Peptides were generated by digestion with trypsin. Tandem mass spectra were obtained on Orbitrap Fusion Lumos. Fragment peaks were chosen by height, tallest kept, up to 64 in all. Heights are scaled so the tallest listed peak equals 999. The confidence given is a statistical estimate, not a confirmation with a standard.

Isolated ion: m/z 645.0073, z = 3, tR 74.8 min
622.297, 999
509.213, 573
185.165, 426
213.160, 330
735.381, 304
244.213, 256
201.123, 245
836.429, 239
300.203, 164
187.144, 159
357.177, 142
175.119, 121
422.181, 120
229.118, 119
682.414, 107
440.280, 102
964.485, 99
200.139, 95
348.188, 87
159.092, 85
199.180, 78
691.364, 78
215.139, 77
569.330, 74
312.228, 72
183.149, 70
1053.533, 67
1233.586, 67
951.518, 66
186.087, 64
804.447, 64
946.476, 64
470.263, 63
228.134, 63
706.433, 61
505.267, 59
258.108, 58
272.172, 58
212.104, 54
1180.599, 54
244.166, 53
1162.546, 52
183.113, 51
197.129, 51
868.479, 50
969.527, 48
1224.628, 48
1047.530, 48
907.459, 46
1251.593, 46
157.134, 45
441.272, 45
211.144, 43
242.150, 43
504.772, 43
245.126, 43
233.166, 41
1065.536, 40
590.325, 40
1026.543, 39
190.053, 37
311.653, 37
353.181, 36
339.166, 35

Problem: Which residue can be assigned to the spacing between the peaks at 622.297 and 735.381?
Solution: That is a gap of 113.084, so it matches leucine or isoleucine (L/I) (residue mass 113.084).

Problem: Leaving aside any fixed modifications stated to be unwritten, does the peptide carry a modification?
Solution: Yes, this peptide has carbamidomethylation on C16.

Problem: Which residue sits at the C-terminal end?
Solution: R (arginine).

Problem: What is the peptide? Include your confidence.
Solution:
1. VIVEQLADTGATIISC(+57.02)SR (0.99)

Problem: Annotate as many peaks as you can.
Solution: y1 175.119 | int. IS-H2O 183.113 | a2 185.165 | int. TI-CO 187.144 | int. TI-H2O 197.129 | int. IS 201.123 | b2 213.160 | int. TI 215.139 | int. QL 242.150 | y2-NH3 245.126 | int. EQ 258.108 | y5++ 311.653 | b3 312.228 | y3 422.181 | b4 441.272 | int. IVEQ 470.263 | y4 509.213 | b5 569.330 | y5 622.297 | b6 682.414 | y6 735.381 | y7 836.429 | b8 868.479 | y8 907.459 | y9-H2O 946.476 | b9-H2O 951.518 | y9 964.485 | b9 969.527 | b10 1026.543 | y10-H2O 1047.530 | y10 1065.536 | y11-H2O 1162.546 | y12-H2O 1233.586 | y12 1251.593
Further peaks fit a co-eluting peptide: DLQNLQSWFISVDKDK, 3+, precursor 646.00. Ions: b2 229.118 | b3 357.177 | y6 691.364 | y7 804.447 | y10 1224.628